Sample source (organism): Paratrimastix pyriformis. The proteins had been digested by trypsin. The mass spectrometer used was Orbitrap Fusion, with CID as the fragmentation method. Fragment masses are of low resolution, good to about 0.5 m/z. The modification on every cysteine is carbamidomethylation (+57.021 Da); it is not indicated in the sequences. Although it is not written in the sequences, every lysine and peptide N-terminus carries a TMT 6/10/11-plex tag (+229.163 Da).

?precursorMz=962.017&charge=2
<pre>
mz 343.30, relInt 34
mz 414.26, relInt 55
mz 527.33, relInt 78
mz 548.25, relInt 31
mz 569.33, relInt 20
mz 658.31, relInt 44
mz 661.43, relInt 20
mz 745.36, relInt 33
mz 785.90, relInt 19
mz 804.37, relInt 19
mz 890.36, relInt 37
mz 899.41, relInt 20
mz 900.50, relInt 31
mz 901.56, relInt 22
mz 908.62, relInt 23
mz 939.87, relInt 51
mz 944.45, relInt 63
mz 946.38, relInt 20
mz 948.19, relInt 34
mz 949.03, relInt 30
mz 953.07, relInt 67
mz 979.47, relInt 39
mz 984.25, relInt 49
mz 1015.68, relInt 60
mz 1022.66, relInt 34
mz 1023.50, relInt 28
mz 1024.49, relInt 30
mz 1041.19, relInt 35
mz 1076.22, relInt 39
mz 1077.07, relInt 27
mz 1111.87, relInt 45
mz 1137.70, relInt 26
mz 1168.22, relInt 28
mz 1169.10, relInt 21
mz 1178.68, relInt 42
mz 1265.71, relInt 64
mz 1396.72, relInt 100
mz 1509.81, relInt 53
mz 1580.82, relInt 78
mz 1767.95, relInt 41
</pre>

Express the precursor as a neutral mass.
Neutral mass = 2 × (m/z − 1.00728) = 1922.019 Da.

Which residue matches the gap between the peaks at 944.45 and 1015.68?
A difference of 71.23 is observed; it matches alanine (A), residue mass 71.04.

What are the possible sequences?
  LALMSYAGTTSYFLR	99%

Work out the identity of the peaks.
1396.72	y12
1580.82	y14
527.33	b3
953.07	precursor-H2O^2
1265.71	y11
944.45	y8
1015.68	y9
414.26	b2
1509.81	y13
658.31	b4
1178.68	y10
979.47	b7
343.30	b1
745.36	b5
1137.70	b9
908.62	b6

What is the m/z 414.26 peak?
The annotation at m/z 414.26 is b2, which stands for the first 2 residues (LA), charge 1+.